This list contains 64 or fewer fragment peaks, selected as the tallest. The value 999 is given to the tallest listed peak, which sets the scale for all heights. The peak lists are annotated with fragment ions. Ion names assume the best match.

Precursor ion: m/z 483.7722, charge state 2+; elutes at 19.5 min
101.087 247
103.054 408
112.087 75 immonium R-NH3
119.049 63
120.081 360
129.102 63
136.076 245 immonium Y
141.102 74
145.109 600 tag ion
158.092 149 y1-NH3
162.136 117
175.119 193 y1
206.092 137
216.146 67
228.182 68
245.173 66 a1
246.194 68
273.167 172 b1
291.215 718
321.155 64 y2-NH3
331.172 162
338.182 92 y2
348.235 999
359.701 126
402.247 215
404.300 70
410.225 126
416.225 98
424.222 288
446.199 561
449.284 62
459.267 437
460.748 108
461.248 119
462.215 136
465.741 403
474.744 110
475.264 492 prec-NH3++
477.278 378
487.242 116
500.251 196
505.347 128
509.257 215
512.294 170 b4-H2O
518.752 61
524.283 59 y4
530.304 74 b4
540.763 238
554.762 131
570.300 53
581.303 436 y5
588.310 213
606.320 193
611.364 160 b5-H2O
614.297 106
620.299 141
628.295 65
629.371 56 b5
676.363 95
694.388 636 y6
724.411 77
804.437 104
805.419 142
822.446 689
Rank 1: [iTRAQ4plex]-QIGSVYR
Confidence in the match: 0.90
Modified residues: an iTRAQ 4-plex tag on the N-terminus
Calculated mass: 965.5416 Da
Matched intensity: 28%
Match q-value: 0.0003
Organism: Homo sapiens
Order not shown by the fragments: none

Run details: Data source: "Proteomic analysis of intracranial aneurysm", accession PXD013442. Organism of origin: Homo sapiens. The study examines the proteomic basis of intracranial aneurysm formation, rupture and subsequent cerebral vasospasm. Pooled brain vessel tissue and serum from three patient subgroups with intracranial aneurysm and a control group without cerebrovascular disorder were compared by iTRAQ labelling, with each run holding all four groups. The sample: material: brain vessel tissue; groups in itraq mix: control and three intracranial aneurysm subgroups (pooled). Digestion of the proteins employed trypsin. Acquired on LTQ Orbitrap with HCD.